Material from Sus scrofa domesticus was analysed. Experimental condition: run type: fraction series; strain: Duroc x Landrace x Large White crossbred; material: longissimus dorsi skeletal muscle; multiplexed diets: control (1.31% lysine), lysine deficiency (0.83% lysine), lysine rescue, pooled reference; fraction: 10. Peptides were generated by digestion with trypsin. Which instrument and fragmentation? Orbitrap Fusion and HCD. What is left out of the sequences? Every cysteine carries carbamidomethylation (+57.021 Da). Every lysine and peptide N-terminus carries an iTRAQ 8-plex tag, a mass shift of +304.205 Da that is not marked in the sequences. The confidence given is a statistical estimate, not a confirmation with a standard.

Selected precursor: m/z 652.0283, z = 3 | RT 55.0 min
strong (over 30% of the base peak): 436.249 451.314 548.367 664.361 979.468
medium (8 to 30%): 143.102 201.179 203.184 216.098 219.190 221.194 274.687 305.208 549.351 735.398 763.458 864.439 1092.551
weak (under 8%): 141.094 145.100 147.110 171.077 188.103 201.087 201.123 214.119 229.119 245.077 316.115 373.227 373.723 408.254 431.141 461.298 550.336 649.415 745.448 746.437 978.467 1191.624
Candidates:
#1 MLDAEDIVNTPK (confidence 99%)
Calculated monoisotopic mass: 1953.0702 Da
Bond coverage: 10 of 11
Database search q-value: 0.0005
Ions assigned: 188.103 is internal NT-CO | 201.087 is internal AE | 201.123 is internal LD-CO | 214.119 is internal VN | 216.098 is internal NT | 229.119 is internal LD | 245.077 is internal ED | 274.687 is y2^2 | 316.115 is internal DAE | 373.227 is y4-H2O^2 | 373.723 is y4-NH3^2 | 408.254 is a1 | 431.141 is internal DAED | 436.249 is b1 | 451.314 is y1 | 548.367 is y2 | 649.415 is y3 | 664.361 is b3 | 735.398 is b4 | 745.448 is y4-H2O | 746.437 is y4-NH3 | 763.458 is y4 | 864.439 is b5 | 979.468 is b6 | 1092.551 is b7 | 1191.624 is b8